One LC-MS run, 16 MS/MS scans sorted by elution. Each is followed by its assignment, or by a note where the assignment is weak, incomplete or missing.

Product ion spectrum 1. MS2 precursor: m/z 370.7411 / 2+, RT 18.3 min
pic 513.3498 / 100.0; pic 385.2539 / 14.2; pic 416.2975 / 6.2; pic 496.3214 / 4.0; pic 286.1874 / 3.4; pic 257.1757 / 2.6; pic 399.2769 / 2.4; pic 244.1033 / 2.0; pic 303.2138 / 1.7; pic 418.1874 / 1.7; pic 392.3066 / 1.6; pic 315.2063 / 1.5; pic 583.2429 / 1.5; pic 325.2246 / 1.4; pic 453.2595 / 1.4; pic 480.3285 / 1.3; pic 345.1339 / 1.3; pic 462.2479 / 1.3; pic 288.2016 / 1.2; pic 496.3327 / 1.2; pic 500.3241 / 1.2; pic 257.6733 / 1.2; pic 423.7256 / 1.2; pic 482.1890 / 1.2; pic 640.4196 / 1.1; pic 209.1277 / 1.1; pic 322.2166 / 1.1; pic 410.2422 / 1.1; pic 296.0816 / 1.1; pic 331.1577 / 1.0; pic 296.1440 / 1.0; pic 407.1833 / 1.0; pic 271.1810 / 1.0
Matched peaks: 257.1757: y4^2, 286.1874: y2-NH3, 303.2138: y2, 399.2769: y3-NH3, 416.2975: y3, 480.3285: internal IPIR, 496.3214: y4-NH3, 513.3498: y4
What it could be:
1. GGIPIRK [0.55]

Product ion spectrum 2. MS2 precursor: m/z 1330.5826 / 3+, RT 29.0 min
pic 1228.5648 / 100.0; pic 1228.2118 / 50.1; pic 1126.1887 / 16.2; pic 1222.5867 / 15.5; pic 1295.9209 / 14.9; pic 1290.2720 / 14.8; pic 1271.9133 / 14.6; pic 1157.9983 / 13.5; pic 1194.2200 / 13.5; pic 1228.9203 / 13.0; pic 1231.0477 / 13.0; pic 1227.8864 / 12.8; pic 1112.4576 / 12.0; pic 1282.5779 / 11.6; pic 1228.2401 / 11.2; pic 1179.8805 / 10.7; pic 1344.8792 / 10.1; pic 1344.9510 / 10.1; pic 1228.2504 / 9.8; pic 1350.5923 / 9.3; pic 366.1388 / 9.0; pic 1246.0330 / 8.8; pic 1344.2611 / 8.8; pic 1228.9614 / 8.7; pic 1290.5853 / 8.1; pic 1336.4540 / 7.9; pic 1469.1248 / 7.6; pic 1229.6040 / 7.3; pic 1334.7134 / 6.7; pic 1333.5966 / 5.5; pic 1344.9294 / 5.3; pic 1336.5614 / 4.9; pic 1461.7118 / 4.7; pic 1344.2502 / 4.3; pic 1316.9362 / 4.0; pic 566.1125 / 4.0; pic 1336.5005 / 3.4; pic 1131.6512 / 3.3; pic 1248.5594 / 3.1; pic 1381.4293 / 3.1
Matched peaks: none
What it could be: none found

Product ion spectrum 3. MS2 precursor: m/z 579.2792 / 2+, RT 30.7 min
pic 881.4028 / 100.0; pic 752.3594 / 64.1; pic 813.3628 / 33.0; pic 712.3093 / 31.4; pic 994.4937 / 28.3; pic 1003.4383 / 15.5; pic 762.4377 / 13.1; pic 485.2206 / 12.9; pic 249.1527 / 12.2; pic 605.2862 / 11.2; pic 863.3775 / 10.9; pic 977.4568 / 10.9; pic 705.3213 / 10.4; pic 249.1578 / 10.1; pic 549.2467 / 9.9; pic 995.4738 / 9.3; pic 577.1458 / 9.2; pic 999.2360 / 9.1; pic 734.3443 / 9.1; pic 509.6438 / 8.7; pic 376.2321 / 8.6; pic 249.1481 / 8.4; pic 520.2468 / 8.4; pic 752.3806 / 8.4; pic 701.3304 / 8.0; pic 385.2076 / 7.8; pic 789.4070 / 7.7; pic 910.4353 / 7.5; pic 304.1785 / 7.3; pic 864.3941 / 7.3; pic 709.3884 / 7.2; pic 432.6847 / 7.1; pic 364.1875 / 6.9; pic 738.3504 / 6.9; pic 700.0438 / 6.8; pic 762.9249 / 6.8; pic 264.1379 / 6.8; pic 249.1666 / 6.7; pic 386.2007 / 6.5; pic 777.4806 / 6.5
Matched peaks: 249.1578: a2, 432.6847: y7-NH3^2, 605.2862: y5, 734.3443: y6-H2O, 752.3594: y6, 863.3775: y7-H2O, 881.4028: y7, 977.4568: y8-NH3, 994.4937: y8
What it could be:
1. YLEFSENQK [0.90]
PTMs: none
Theoretical neutral mass: 1156.5401 Da
Precursor mass error: +3.3 ppm
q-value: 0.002
Protein's organism: Candidatus Lokiarchaeum

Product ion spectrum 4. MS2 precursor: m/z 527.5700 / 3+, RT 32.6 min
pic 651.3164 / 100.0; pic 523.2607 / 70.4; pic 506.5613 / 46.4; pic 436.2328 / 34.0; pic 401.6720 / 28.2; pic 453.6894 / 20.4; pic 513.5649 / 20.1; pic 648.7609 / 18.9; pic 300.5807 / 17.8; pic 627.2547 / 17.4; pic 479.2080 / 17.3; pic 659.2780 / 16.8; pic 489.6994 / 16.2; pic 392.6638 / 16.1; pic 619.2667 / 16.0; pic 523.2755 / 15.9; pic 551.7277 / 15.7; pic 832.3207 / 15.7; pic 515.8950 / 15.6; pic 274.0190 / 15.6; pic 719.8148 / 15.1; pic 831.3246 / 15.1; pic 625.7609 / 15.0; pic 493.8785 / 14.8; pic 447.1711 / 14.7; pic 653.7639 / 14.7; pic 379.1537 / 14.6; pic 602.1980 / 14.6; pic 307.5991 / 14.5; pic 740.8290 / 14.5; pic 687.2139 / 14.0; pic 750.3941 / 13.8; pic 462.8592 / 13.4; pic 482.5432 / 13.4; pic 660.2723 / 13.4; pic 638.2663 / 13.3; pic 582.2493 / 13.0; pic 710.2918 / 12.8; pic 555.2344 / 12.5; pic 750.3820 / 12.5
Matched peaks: none
What it could be: unassigned

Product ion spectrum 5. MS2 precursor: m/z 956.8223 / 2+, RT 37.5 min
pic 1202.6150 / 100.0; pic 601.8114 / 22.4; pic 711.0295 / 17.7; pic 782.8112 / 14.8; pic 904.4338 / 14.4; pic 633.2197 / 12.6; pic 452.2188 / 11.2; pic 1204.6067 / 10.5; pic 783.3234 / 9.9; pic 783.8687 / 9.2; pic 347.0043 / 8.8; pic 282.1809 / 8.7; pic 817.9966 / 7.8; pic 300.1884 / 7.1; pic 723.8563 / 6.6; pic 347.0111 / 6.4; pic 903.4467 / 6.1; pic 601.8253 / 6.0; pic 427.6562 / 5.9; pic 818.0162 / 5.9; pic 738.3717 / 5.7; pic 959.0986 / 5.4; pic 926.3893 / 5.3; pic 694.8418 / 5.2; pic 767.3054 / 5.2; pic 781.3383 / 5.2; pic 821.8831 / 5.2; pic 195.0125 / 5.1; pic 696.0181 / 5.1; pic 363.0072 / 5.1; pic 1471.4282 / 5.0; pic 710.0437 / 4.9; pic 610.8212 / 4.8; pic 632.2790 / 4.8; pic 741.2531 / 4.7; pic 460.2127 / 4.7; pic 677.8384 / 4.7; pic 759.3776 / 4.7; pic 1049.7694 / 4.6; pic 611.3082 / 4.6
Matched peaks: none
What it could be: no confident match

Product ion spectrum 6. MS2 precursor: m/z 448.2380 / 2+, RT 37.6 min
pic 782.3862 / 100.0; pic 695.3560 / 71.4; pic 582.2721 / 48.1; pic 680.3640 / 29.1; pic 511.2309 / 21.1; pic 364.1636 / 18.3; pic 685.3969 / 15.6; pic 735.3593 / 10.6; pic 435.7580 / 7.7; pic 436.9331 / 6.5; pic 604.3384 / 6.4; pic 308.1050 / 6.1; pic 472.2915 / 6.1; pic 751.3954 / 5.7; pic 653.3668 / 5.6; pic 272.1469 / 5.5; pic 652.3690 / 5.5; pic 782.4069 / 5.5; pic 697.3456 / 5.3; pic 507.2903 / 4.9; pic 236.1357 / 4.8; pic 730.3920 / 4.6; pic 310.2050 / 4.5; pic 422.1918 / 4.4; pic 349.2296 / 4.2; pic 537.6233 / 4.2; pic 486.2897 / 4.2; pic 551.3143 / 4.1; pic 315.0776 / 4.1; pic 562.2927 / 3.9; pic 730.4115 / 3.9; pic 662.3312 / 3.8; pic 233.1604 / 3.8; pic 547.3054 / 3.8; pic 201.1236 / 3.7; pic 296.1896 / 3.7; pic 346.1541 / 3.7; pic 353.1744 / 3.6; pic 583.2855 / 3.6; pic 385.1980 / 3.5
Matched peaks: 201.1236: b2, 308.1050: internal FC(+57.02), 346.1541: y3-H2O, 364.1636: y3, 511.2309: y4, 582.2721: y5, 695.3560: y6, 782.3862: y7
What it could be:
1. ISLAFC(+57.02)GK [0.95]
PTMs: carbamidomethylation on C6
Theoretical neutral mass: 894.4633 Da
Precursor mass error: -2.1 ppm
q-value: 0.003
Protein's organism: Candidatus Lokiarchaeum

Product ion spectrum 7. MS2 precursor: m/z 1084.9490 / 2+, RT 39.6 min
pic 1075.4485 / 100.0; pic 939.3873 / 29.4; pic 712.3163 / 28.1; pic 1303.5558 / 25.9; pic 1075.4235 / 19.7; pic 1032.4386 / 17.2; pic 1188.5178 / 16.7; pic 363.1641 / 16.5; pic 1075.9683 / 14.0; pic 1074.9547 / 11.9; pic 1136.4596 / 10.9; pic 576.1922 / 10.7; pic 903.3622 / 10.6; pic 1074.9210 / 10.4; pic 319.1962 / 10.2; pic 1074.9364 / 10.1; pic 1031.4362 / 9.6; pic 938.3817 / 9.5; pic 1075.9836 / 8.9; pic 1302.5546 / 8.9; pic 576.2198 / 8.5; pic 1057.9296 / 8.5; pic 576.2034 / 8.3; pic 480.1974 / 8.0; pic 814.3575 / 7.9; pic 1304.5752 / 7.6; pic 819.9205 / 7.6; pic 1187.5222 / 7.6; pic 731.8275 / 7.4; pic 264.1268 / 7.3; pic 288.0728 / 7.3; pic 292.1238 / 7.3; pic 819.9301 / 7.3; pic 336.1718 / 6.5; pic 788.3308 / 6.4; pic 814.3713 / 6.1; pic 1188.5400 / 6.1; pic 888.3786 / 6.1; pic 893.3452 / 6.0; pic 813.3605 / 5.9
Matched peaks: none
What it could be: no confident match

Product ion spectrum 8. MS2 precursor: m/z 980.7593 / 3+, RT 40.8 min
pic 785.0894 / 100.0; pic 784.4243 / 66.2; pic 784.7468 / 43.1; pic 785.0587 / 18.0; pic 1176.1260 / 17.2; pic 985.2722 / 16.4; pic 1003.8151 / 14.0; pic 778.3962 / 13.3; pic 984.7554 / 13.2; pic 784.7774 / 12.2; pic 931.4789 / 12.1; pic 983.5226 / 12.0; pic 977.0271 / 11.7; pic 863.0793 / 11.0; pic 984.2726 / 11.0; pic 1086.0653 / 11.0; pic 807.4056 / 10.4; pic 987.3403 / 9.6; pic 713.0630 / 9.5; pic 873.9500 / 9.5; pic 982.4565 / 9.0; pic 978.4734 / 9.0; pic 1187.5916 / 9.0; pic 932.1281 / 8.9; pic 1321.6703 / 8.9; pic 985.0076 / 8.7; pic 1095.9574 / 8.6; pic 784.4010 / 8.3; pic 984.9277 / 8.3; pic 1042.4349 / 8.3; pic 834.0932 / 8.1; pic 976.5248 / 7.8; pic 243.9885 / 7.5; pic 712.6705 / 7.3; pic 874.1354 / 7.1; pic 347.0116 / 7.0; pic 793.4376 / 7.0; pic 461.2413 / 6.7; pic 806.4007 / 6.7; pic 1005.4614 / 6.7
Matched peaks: none
What it could be: no peptide assigned

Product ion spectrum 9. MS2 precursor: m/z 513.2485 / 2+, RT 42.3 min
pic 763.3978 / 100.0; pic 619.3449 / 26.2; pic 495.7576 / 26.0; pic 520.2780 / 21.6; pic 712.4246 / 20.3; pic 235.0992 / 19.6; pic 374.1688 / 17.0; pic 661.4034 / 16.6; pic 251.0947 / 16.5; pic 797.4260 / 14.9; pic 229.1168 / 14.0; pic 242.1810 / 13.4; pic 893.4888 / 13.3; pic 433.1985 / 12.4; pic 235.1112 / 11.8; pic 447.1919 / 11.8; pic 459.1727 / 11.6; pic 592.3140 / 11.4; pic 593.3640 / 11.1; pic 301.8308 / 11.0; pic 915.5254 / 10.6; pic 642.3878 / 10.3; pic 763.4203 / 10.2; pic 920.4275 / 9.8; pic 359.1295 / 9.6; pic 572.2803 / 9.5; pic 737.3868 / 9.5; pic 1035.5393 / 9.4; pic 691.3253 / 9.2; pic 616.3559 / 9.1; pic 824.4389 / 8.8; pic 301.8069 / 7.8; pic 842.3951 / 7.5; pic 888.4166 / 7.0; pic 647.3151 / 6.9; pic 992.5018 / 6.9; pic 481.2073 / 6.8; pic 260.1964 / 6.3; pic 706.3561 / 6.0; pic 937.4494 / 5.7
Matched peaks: 235.1112: a2, 260.1964: y2, 447.1919: internal SVEM, 520.2780: y4, 619.3449: y5, 763.3978: y7
What it could be:
1. DFGSVEMLK [0.80]

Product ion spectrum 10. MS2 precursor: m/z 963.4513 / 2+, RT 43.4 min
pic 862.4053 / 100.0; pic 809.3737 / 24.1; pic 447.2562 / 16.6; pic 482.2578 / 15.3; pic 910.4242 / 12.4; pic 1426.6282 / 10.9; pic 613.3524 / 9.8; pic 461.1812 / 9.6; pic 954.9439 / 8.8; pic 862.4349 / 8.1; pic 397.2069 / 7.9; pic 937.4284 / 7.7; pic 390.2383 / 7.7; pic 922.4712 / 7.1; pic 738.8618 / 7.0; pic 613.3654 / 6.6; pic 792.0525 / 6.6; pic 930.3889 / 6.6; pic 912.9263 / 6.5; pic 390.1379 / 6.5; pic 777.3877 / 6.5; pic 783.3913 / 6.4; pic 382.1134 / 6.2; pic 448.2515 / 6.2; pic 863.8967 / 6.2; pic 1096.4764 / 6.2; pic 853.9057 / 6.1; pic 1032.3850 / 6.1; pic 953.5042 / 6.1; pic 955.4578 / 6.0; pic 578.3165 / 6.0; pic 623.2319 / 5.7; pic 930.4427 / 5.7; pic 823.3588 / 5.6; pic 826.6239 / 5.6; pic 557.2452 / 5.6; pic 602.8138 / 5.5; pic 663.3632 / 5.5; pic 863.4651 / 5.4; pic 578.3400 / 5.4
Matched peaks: none
What it could be: not identified

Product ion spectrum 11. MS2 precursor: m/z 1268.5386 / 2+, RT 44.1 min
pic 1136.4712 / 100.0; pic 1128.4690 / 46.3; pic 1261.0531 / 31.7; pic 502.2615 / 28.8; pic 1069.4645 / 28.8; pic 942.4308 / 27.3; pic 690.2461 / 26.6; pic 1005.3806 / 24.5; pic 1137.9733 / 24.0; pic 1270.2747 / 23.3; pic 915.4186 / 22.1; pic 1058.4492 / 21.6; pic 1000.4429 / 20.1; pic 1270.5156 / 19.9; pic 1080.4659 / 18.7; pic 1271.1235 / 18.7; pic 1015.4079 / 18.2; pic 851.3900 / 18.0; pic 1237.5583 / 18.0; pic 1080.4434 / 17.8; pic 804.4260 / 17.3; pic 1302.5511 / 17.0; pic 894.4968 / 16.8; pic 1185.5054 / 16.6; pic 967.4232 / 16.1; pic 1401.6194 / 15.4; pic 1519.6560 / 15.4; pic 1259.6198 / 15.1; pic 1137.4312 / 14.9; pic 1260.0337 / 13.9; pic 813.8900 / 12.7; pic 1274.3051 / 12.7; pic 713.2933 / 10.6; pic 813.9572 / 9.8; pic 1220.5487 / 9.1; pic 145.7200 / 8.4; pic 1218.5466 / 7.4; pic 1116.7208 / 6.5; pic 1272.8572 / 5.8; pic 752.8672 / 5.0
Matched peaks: none
What it could be: no confident match

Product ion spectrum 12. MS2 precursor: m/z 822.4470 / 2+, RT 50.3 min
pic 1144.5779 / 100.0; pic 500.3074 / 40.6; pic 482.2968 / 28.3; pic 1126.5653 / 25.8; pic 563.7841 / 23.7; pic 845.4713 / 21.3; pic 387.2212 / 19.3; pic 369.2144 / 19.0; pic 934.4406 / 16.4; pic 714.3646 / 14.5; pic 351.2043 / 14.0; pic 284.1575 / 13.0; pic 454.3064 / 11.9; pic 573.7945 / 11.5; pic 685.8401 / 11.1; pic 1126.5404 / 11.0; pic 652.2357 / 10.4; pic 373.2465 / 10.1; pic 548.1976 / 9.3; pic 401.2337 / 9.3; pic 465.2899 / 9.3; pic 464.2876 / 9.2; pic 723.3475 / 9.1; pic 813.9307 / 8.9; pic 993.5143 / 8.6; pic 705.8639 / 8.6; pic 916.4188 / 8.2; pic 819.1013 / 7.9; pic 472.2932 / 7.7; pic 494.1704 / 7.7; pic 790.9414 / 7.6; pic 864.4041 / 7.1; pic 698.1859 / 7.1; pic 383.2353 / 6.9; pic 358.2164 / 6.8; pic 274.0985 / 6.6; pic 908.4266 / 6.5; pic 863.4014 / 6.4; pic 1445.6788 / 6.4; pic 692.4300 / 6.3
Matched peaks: none
What it could be: none found

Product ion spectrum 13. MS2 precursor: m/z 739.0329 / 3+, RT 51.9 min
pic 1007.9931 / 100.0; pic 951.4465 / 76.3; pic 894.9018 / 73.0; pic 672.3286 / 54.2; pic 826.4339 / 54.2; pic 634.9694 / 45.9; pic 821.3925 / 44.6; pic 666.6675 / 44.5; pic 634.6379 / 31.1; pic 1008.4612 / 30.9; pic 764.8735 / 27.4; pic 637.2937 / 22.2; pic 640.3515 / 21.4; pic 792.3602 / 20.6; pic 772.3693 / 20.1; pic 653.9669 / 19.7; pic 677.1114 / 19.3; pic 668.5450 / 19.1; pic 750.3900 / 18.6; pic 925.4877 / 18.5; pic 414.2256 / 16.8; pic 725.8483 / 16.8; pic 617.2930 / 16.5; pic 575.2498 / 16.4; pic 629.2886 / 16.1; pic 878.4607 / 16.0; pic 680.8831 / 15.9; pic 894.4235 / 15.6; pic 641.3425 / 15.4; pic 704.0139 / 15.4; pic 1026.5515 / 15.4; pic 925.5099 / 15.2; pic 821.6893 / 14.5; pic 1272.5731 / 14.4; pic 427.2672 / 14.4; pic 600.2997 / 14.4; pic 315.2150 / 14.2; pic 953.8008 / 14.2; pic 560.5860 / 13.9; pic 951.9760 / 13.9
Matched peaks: 634.6379: y15^3, 634.9694: y15^3 iso1, 640.3515: y5, 672.3286: y16^3, 821.3925: y13^2, 826.4339: y6, 894.9018: y14^2, 925.5099: y7, 951.4465: y15^2, 1007.9931: y16^2, 1026.5515: y8, 1272.5731: b11-H2O
What it could be:
1. SIIIM(+15.99)DEENQTVWLWHGK [0.90]
PTMs: oxidation on M5
Theoretical neutral mass: 2214.0779 Da
Precursor mass error: -0.5 ppm
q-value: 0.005
Protein's organism: Candidatus Lokiarchaeum

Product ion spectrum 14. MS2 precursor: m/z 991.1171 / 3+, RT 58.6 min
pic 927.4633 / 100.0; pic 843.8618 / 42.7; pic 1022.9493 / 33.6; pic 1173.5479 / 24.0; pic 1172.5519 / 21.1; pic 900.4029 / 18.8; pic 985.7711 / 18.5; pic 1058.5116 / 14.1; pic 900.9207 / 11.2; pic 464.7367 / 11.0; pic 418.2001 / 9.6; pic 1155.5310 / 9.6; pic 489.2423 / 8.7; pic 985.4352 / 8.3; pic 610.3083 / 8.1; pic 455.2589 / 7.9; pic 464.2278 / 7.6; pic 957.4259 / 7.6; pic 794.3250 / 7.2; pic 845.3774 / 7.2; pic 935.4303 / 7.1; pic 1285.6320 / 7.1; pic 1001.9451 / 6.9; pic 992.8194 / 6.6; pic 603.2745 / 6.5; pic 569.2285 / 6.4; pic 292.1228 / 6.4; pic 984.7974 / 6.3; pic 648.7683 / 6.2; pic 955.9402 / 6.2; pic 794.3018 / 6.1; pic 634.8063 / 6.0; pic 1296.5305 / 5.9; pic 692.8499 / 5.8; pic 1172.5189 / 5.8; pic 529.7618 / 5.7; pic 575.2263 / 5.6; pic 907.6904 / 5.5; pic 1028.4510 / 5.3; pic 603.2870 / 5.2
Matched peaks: none
What it could be: no confident match

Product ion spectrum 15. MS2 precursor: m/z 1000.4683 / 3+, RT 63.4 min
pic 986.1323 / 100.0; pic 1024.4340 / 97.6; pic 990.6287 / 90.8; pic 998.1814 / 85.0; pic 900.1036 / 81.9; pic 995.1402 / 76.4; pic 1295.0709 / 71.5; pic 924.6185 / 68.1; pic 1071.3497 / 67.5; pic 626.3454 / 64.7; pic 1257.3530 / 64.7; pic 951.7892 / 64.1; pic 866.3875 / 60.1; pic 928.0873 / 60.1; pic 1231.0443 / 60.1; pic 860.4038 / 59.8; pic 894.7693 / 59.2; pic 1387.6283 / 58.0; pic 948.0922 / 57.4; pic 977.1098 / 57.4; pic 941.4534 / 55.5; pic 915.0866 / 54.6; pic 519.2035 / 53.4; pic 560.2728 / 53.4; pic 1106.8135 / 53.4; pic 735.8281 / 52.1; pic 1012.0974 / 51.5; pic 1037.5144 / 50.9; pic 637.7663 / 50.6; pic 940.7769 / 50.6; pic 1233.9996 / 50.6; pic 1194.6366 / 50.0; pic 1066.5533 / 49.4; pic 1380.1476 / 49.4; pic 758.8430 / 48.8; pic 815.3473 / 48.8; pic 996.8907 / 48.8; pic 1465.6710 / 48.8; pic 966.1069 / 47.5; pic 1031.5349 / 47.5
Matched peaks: none
What it could be: none found

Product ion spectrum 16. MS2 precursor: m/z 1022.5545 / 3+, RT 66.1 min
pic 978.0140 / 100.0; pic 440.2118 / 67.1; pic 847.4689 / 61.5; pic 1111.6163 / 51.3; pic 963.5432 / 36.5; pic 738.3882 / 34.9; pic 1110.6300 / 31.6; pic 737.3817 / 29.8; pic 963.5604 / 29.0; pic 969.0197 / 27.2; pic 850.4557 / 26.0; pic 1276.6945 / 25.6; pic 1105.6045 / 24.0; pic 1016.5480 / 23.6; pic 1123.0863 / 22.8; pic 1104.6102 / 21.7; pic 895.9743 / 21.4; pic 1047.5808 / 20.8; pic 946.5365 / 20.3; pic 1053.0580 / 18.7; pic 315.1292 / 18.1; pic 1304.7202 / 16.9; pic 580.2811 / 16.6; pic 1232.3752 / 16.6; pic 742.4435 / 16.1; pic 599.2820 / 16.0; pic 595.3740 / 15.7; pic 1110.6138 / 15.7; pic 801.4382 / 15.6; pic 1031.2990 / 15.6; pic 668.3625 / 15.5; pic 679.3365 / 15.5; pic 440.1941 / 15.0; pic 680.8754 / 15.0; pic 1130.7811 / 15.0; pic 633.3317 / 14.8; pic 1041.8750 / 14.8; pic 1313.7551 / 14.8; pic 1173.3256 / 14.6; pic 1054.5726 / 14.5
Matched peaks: none
What it could be: none found

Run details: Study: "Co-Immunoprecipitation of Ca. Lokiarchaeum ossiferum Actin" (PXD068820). Biological source: Candidatus Lokiarchaeum ossiferum. Enzymatic digestion was performed using trypsin. Instrument: timsTOF HT.